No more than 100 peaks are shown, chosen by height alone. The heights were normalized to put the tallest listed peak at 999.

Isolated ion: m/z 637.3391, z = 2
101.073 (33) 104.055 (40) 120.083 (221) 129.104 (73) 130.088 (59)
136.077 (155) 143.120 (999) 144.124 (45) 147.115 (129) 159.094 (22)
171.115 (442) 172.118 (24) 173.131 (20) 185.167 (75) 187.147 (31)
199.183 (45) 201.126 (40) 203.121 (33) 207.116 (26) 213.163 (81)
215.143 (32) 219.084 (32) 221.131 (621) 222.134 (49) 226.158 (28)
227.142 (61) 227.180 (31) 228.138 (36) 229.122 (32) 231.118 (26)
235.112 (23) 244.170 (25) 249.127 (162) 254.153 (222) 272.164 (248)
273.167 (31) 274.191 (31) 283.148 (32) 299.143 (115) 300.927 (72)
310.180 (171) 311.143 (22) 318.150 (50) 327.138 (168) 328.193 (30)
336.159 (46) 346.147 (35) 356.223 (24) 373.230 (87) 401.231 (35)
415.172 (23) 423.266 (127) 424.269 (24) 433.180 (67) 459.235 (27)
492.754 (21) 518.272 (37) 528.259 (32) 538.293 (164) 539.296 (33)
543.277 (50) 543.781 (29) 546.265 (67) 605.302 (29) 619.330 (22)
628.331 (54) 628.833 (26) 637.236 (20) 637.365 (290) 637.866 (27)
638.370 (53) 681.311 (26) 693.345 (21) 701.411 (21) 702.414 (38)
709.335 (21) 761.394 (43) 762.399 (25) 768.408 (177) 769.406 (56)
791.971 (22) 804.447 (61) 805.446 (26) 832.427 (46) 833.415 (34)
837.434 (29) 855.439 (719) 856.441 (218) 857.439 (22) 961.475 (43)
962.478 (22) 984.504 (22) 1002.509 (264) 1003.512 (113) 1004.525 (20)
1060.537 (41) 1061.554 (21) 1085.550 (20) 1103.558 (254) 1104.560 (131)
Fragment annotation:
a2: 143.120
y7: 855.439
internal TF-CO: 221.131
b2: 171.115
y8: 1002.509
y9: 1103.558
b3: 272.164
b3-H2O: 254.153
imm. F: 120.083
y7 iso1: 856.441
y6: 768.408
y2: 310.180
y4: 538.293
internal TF: 249.127
imm. Y: 136.077
y9 iso1: 1104.560
y1: 147.115
y3: 423.266
y8 iso1: 1003.512
y1-H2O: 129.104
internal SMVD: 433.180
y1-NH3: 130.088
y6 iso1: 769.406
prec-H2O++: 628.331
internal SMV: 318.150
y9-H2O++: 543.277
internal TF-CO iso1: 222.134
internal TFS: 336.159
a2 iso1: 144.124
internal DL-CO: 201.126
imm. M: 104.055
internal MVD: 346.147
y4 iso1: 539.296
internal SM: 219.084
internal IT: 215.143
internal DL: 229.122
internal IT-CO: 187.147
b3 iso1: 273.167
internal VDL: 328.193
y9-H2O++ iso1: 543.781
y7-H2O: 837.434
internal MVDL: 459.235
prec-H2O++ iso1: 628.833
internal MV: 231.118
internal FS-CO: 207.116
a3: 244.170
b2 iso1: 172.118
y3 iso1: 424.269
internal FS: 235.112
y8-H2O: 984.504
y7 iso2: 857.439
y8-H2O++: 492.754
y9-H2O: 1085.550
ID: GITFSMVDLYK [very high, 99%]
PTMs: none
Molecular formula: C59H92N12O17S
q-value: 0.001
Protein's organism: Leuconostoc gasicomitatum
Order taken from the database: G1-I2, M6-V7

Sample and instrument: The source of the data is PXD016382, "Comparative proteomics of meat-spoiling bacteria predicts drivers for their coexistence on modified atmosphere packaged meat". Sample details: material: bacterial cells; medium: meat simulation medium; time: exponential growth phase. Proteins were digested with trypsin. Tandem mass spectra were obtained on Q Exactive HF-X by means of HCD fragmentation.